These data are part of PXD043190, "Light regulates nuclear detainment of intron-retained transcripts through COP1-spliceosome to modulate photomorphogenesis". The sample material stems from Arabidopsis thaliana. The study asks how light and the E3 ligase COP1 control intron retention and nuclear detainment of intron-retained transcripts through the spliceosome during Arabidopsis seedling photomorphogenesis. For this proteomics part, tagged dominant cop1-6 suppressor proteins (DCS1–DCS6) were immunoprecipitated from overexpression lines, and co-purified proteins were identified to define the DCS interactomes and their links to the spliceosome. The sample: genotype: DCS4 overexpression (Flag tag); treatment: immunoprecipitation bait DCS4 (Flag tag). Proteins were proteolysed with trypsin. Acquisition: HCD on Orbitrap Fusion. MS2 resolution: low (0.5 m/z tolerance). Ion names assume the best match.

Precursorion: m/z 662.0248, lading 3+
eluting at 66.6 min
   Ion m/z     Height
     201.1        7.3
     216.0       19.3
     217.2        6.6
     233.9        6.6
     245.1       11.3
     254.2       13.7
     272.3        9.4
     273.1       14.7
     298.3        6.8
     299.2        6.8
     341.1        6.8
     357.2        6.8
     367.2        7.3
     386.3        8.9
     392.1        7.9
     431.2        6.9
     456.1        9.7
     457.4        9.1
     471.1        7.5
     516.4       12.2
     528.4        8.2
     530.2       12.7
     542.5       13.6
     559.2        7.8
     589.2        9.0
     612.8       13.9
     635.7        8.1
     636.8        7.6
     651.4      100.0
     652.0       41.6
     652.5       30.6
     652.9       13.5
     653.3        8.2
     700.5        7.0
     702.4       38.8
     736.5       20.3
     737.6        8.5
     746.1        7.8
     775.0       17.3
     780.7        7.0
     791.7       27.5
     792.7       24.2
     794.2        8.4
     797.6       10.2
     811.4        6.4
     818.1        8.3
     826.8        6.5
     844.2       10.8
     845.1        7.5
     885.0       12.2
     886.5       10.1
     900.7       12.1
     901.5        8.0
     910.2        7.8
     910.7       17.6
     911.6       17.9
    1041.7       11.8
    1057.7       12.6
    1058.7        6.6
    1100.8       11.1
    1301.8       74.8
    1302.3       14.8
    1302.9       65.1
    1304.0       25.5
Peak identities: 702.4 y6; 910.7 y8 +HA; 1057.7 y9 +F; 1301.8 y11 +PF; 651.4 y11 2+; 736.5 y13 2+ +GI; 844.2 y15 2+ +SQ; 900.7 y16 2+ +L; 298.3 b3 +IAL; 780.7 b8; 791.7 y14-H2O 2+; 542.5 a6; 1058.7 y9 13C
Possible identities:
- IALSQGIPFFHAGDEILR, 0.99
PTMs: none
Molecular formula: C92H142N24O25
Calculated monoisotopic mass: 1983.0578 Da
Precursor error: -2.6 ppm
Bond coverage: 8 of 17
Observed mass: 1983.053 Da
Order not fixed by the main ion series: I1-A2, S4-Q5, G6-I7, H11-A12, G13-R18